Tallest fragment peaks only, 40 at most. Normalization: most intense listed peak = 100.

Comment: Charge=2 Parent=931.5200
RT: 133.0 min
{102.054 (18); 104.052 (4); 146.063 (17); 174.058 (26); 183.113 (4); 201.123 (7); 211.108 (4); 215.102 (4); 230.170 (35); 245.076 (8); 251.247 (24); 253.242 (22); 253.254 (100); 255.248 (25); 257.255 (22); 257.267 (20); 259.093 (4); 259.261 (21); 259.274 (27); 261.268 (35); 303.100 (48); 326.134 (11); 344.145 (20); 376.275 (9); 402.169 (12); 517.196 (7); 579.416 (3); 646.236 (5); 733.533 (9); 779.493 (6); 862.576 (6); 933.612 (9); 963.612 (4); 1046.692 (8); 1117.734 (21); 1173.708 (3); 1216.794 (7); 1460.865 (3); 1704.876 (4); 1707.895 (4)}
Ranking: {"(ac)-MEVDEVALAEK(tmt)K(tmt)": "secure"}
Mods: acetylation on the N-terminus, a TMT 6/10/11-plex tag on K11 and a TMT 6/10/11-plex tag on K12; Molecular formula: C76[13C]8H142N16[15N]2O26S; Calculated monoisotopic mass: 1861.0272 Da; Error: -1.0 ppm; Bonds covered: 11 of 11; Taxon: Mytilus galloprovincialis; Observed mass: 1861.025 Da; Stretches of unproven order: none
Peak assignments:
102.054	E immonium
104.052	M immonium
146.063	a_1
174.058	b_1
230.170	whole tag
303.100	b_2
326.134	EVD-H2O internal
344.145	EVD internal
376.275	y_1
402.169	b_3
517.196	b_4
646.236	b_5
733.533	y_2
862.576	y_3
933.612	y_4
1046.692	y_5
1117.734	y_6
1216.794	y_7
1460.865	y_9

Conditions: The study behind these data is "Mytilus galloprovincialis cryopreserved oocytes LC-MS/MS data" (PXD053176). Organism of origin: Mytilus galloprovincialis. Recorded for this sample: material: oocytes; multiplexed conditions: seawater control, DMSO 1.5 M, ethylene glycol 1.5 M, each cryoprotectant with flash freezing or monitored slow freezing; fraction: 3. The protease used was trypsin. Measured on LTQ Orbitrap Elite.